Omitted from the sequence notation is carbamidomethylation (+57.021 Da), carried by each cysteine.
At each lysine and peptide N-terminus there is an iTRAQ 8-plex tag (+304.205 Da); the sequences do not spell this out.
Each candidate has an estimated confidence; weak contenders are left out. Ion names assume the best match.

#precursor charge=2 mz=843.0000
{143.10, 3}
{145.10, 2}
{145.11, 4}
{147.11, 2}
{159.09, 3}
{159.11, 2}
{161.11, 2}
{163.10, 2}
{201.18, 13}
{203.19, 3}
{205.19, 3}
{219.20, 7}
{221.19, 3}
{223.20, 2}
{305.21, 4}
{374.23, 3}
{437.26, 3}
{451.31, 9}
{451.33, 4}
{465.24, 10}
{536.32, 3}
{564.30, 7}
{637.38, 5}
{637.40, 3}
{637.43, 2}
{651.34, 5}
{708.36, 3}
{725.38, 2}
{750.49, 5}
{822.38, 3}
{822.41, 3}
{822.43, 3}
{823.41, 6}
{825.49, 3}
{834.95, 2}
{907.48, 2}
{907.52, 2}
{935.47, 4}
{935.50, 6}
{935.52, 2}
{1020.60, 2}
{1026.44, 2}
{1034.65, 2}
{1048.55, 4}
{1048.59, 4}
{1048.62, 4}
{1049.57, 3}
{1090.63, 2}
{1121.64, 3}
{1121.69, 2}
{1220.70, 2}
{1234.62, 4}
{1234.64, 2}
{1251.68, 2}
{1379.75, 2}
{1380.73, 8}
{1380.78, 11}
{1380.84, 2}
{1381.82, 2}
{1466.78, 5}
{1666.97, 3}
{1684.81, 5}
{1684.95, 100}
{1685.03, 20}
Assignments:
159.09 → immonium W
305.21 → intact tag
437.26 → a1
451.31 → y1
465.24 → b1
536.32 → a2
564.30 → b2
637.40 → y2
651.34 → b3
708.36 → b4
750.49 → y3
822.41 → b5
935.50 → b6
1034.65 → y6
1048.59 → b7
1121.64 → y7
1234.64 → b8
Sequence: CVSGNLLWK (prob. 0.99)
Formula: C62[13C]14H125N19[15N]2O19S | Mass error: +15.6 ppm | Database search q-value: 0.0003 | Observed mass: 1683.985 Da

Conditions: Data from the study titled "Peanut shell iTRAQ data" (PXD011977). The sample was sourced from Arachis hypogaea. The sample: run type: fraction series; material: shell; extract: high-pH reversed-phase peptide fraction; itraq channels: mixed treatment conditions. Protease for the digest: trypsin. The spectra were recorded on TripleTOF 5600.